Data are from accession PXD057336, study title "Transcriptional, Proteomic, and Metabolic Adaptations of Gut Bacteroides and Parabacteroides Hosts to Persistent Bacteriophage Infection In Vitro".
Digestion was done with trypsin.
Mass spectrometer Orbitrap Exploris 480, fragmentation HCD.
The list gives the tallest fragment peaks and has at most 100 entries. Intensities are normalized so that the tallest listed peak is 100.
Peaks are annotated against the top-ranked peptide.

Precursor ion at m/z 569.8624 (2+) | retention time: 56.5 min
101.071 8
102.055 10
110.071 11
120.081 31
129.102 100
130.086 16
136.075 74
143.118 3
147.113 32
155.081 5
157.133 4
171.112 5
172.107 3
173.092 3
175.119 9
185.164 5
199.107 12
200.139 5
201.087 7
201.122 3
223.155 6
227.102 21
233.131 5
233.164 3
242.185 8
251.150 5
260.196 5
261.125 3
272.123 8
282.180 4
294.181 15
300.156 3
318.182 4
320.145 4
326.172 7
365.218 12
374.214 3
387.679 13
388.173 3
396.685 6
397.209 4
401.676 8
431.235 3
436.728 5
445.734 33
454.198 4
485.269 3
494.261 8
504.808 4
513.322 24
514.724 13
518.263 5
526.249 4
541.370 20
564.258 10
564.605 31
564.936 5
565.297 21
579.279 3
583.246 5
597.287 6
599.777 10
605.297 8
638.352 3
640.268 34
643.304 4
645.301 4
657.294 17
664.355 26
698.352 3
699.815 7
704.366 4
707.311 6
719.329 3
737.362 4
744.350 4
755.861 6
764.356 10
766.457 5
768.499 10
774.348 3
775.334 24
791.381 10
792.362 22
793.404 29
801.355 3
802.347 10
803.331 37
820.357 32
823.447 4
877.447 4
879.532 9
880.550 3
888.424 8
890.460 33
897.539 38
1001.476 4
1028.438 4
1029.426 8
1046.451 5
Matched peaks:
- imm(E), 102.06
- y1-H2O, 129.10
- y1-NH3, 130.09
- y1, 147.11
- b2, 242.19
- y2, 260.20
- b4, 485.27
- y9-NH3 2+, 504.81
- y9 2+, 513.32
- y5, 541.37
- y7, 768.50
- b8, 879.53
- y8, 897.54
Call: IKENIPALLK
Probability correct: 99%
Modified residues: none
Chemical formula: C53H95N13O14
Theoretical neutral mass: 1137.7121 Da
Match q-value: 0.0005
Observed mass: 1137.710 Da
Residues the ladder does not order: P6-L8
Apparently also in the isolation window: QADREGYPEVAEAFK (3+), giving y2 294.18, y3 365.22, y4 494.26, y5 565.30, b6 657.29, y7 793.40, b7 820.36, y8 890.46, b9 1046.45